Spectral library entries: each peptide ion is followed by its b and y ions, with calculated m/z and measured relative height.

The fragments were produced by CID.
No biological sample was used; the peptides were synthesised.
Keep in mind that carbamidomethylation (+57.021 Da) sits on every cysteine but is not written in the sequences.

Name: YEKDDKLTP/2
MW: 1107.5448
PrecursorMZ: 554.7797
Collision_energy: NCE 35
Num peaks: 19
217.118 9 y2
293.113 16 b2
326.135 6 b5^2
344.679 1 y6^2
390.182 1 b6^2
408.727 7 y7^2
421.208 2 b3
446.724 4 b7^2
458.297 7 y4
473.248 9 y8^2
497.248 100 b8^2
536.235 82 b4
651.262 5 b5
688.351 9 y6
779.357 3 b6
816.446 15 y7
892.441 12 b7
945.489 1 y8
993.489 61 b8

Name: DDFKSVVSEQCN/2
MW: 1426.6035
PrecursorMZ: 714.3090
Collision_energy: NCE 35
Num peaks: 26
231.061 1 b2
293.091 7 y2
378.130 2 b3
396.200 1 b7^2
421.150 10 y3
504.238 1 b9^2
506.225 5 b4
525.748 1 y9^2
550.193 5 y4
568.267 1 b10^2
593.257 2 b5
599.282 7 y10^2
637.225 89 y5
648.282 15 b11^2
656.796 1 y11^2
692.325 15 b6
736.293 21 y6
791.393 100 b7
835.361 3 y7
878.425 13 b8
922.393 12 y8
1007.468 16 b9
1050.488 3 y9
1135.527 11 b10
1197.557 1 y10
1295.557 3 b11

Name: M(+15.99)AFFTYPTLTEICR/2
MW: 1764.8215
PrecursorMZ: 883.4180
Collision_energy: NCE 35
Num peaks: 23
335.150 5 y2
366.148 8 b3
448.234 4 y3
495.258 1 y8^2
513.217 4 b4
577.276 11 y4
614.264 6 b5
678.324 16 y5
774.382 7 y12^2
777.328 31 b6
791.408 3 y6
892.456 2 y7
975.428 1 b8
989.508 100 y8
1088.512 6 b9
1152.572 31 y9
1189.560 5 b10
1253.620 18 y10
1318.602 3 b11
1400.688 18 y11
1431.687 3 b12
1547.756 3 y12
1591.717 2 b13

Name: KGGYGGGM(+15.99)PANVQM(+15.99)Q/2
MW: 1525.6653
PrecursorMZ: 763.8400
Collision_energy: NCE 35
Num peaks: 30
243.145 1 b3
294.112 11 y2
406.208 6 b4
411.184 1 b9^2
422.170 15 y3
446.703 1 b10^2
463.230 2 b5
520.251 2 b6
521.239 9 y4
553.258 2 b12^2
577.273 4 b7
617.288 5 b13^2
635.282 14 y5
690.805 62 b14^2
706.319 6 y6
724.308 100 b8
803.372 81 y7
821.361 2 b9
892.398 39 b10
950.407 2 y8
1006.441 27 b11
1007.428 11 y9
1064.450 3 y10
1105.510 60 b12
1121.471 7 y11
1233.568 32 b13
1284.535 1 y12
1341.556 1 y13
1380.604 1 b14
1398.578 1 y14

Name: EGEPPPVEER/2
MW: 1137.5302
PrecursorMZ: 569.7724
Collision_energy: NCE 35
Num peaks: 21
175.119 1 y1
187.071 1 b2
304.162 3 y2
315.166 1 y5^2
316.114 6 b3
363.693 3 y6^2
412.219 100 y7^2
433.204 5 y3
476.740 1 y8^2
505.251 1 y9^2
510.219 1 b5
532.273 1 y4
607.272 1 b6
629.325 6 y5
706.341 1 b7
726.378 8 y6
823.431 25 y7
835.383 1 b8
952.473 1 y8
964.426 1 b9
1009.495 1 y9

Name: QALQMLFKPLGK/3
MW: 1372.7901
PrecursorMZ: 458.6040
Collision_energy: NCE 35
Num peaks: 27
147.113 3 y1
159.113 1 y3^2
200.103 3 b2
204.134 3 y2
207.639 3 y4^2
271.687 15 y5^2
313.187 8 b3
317.218 1 y3
345.221 33 y6^2
401.763 55 y7^2
414.271 38 y4
441.246 15 b4
467.283 100 y8^2
529.297 2 b9^2
531.312 73 y9^2
542.366 9 y5
572.286 2 b5
585.839 2 b10^2
587.854 67 y10^2
614.350 23 b11^2
623.373 12 y11^2
685.370 1 b6
689.434 33 y6
802.519 5 y7
832.439 1 b7
933.559 1 y8
960.534 1 b8

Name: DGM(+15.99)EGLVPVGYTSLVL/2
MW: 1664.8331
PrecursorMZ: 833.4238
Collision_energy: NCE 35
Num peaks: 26
320.091 1 b3
344.254 1 y3
431.286 2 y4
449.134 1 b4
506.155 2 b5
532.334 1 y5
619.239 11 b6
695.397 1 y6
718.308 80 b7
752.419 5 y7
815.360 65 b8
851.487 1 y8
914.429 7 b9
948.540 100 y9
971.450 1 b10
1047.609 13 y10
1134.514 3 b11
1160.693 3 y11
1217.714 1 y12
1235.561 1 b12
1322.593 1 b13
1346.757 1 y13
1435.677 5 b14
1493.792 1 y14
1534.746 1 b15
1550.813 1 y15

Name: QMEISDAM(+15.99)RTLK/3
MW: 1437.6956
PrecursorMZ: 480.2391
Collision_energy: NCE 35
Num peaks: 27
147.113 2 y1
181.126 1 y3^2
259.176 1 y4^2
260.106 2 b2
260.197 2 y2
332.694 1 y5^2
361.245 1 y3
368.213 47 y6^2
389.149 1 b3
425.726 9 y7^2
469.242 100 y8^2
502.233 1 b4
517.346 5 y4
525.784 45 y9^2
539.736 1 b9^2
589.265 5 b5
590.260 55 b10^2
590.306 55 y10^2
646.802 4 b11^2
655.826 4 y11^2
664.381 1 y5
704.292 2 b6
735.418 1 y6
775.329 1 b7
850.445 1 y7
922.365 1 b8
937.477 1 y8